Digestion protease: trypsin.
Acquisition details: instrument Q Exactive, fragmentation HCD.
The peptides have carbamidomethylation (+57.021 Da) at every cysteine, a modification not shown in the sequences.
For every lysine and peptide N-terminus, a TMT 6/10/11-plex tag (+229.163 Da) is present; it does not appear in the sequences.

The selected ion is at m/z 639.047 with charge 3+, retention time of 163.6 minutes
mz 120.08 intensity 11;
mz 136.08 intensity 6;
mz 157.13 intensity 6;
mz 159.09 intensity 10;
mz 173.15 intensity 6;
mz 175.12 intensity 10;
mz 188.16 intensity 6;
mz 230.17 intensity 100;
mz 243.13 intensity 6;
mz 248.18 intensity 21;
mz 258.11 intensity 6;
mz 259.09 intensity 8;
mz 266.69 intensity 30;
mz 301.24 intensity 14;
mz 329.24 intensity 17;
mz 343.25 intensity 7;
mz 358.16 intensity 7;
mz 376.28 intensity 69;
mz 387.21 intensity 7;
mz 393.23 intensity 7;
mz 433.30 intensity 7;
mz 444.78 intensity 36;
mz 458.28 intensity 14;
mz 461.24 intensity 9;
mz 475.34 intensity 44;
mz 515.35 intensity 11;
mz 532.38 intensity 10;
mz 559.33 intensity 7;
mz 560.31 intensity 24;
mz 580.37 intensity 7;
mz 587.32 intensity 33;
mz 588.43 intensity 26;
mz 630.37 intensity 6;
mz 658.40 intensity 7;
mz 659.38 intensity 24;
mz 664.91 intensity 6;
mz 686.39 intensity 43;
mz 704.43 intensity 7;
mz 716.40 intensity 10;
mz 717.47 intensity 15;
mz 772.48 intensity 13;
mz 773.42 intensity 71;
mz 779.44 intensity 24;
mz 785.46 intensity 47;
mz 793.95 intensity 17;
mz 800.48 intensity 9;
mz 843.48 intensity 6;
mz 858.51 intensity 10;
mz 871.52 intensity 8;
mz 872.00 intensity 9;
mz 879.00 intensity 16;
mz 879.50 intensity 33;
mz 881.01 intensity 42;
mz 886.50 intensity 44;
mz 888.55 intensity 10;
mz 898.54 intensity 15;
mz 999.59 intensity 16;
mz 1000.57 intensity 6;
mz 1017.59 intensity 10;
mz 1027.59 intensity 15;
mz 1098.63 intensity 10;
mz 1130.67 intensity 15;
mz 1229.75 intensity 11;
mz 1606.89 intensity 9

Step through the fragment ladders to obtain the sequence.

Charge 3+ and m/z 639.047 put the neutral mass of the precursor at 1914.119 Da.

We read the y series from the C-terminus, starting from water plus a proton (19.018):
y1 376.28: +357.26 = K(+229.16)
y2 532.38: +156.10 = R
y4 704.43: +172.05 = a mass that would fit D + G
y6 888.55: +184.12 = a mass that would fit A + L/I
y7 1017.59: +129.04 = E
y8 1130.67: +113.08 = L/I
y9 1229.75: +99.08 = V
From: last y ion; to: whole peptide (MH+); difference: 685.38 = unidentified residues

The b ladder begins at 1.007 (a proton) and is read from the N-terminus:
b1 329.24: +328.23 = V with the terminal +229.16
b2 458.28: +129.04 = E
b3 587.32: +129.04 = E
b4 686.39: +99.07 = V
b5 785.46: +99.07 = V
b6 898.54: +113.08 = L/I
b7 1027.59: +129.05 = E
b8 1098.63: +71.04 = A

Given the precursor mass, the b ion at 1098.63 and the y ion at 704.43 break bonds that are 113.07 apart: L/I

So far the sequence reads VEEVVLEAL[gap 172.05]RK, with masses in place of the unread parts. Leu and Ile weigh the same, so both are written L.

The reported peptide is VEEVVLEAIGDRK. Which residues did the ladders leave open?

The gap of 172.05 is GD, calculated 172.048.
The peptide's calculated mass is 1914.119 Da.

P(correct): 0.99
Explained peaks: 230.17 is cleaved tag | 243.13 is internal LE | 259.09 is internal EE | 266.69 is y2(2+) | 301.24 is a1 | 329.24 is b1 | 358.16 is internal EEV | 376.28 is y1 | 444.78 is y6(2+) | 458.28 is b2 | 515.35 is y2-NH3 | 532.38 is y2 | 559.33 is a3 | 587.32 is b3 | 630.37 is y3-NH3 | 664.91 is y10(2+) | 686.39 is b4 | 704.43 is y4 | 785.46 is b5 | 793.95 is y12(2+) | 800.48 is y5-NH3 | 871.52 is y6-NH3 | 888.55 is y6 | 898.54 is b6 | 999.59 is y7-H2O | 1000.57 is y7-NH3 | 1017.59 is y7 | 1027.59 is b7 | 1098.63 is b8 | 1130.67 is y8 | 1229.75 is y9